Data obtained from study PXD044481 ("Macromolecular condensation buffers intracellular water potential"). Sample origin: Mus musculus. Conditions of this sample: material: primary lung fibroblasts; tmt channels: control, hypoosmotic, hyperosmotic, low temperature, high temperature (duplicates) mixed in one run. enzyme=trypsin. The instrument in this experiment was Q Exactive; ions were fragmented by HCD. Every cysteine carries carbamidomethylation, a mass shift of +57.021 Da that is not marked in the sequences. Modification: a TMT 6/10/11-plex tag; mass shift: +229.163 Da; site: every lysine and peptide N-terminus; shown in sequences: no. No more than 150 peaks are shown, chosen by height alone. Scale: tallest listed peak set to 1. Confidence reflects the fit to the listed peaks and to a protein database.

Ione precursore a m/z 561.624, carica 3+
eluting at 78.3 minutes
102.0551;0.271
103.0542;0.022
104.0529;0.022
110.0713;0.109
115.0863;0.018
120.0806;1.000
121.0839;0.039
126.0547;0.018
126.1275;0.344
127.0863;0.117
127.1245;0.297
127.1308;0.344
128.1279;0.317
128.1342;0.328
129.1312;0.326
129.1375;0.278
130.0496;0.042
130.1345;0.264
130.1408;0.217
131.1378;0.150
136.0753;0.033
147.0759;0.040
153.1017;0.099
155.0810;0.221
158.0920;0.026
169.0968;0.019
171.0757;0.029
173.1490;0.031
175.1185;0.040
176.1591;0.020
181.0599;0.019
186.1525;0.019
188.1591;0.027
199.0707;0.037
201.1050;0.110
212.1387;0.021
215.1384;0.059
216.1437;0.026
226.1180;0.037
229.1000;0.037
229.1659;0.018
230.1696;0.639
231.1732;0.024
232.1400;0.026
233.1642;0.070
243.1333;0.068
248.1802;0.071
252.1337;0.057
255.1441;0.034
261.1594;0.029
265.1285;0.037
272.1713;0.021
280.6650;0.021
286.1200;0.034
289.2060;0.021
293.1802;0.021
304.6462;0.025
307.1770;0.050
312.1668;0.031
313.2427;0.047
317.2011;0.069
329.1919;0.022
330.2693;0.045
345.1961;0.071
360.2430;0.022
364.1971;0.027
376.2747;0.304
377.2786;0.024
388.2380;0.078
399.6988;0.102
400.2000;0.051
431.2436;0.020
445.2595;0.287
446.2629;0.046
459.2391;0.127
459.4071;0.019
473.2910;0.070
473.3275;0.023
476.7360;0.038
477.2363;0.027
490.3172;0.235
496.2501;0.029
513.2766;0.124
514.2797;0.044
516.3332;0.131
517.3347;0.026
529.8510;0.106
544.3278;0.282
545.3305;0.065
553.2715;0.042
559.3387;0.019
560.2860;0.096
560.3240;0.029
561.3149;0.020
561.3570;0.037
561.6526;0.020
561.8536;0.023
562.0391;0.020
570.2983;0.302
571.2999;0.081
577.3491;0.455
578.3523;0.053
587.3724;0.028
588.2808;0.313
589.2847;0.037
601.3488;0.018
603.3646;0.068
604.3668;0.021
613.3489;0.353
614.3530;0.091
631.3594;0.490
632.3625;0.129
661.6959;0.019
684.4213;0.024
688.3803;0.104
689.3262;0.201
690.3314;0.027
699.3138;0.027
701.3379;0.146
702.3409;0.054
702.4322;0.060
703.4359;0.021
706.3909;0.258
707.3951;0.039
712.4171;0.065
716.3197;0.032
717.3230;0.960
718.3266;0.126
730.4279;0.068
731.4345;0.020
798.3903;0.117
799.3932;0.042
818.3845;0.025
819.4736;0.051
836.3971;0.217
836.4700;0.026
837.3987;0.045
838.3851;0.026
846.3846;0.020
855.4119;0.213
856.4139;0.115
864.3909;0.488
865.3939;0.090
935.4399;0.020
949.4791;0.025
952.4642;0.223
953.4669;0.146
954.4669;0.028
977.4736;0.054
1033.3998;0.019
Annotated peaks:
376.2747,y1
490.3172,y2
577.3491,y3
706.3909,y4
819.4736,y5
345.1961,b1
459.2391,b2
588.2808,b3
717.3230,b4
864.3909,b5
977.4736,b6
473.2910,y2-NH3
559.3387,y3-H2O
280.6650,y3-NH3++
688.3803,y4-H2O
699.3138,b4-H2O
846.3846,b5-H2O
317.2011,a1
431.2436,a2
689.3262,a4
836.3971,a5
949.4791,a6
215.1384,LE-CO internal
233.1642,FL-CO internal
243.1333,LE internal
261.1594,FL internal
477.2363,FLES internal
102.0551,imm E
120.0806,imm F
230.1696,tag ion
126.1275,reporter ion
127.1245,reporter ion
127.1308,reporter ion
128.1279,reporter ion
128.1342,reporter ion
129.1312,reporter ion
129.1375,reporter ion
130.1345,reporter ion
130.1408,reporter ion
131.1378,reporter ion
121.0839,imm F isotope
231.1732,tag ion isotope
377.2786,y1 isotope
578.3523,y3 isotope
589.2847,b3 isotope
690.3314,a4 isotope
707.3951,y4 isotope
718.3266,b4 isotope
837.3987,a5 isotope
865.3939,b5 isotope
Best hit: DNEEFLESNK
Conf.: 99%
Mods: only the fixed ones; Formula: C67[13C]8H117N15[15N]2O26; Theoretical neutral mass: 1681.8565 Da; Share of listed intensity explained: 59%; Cleavages seen: 9 of 9; Taxon: Mus musculus; Observed mass: 1681.850 Da; Order taken from the database: none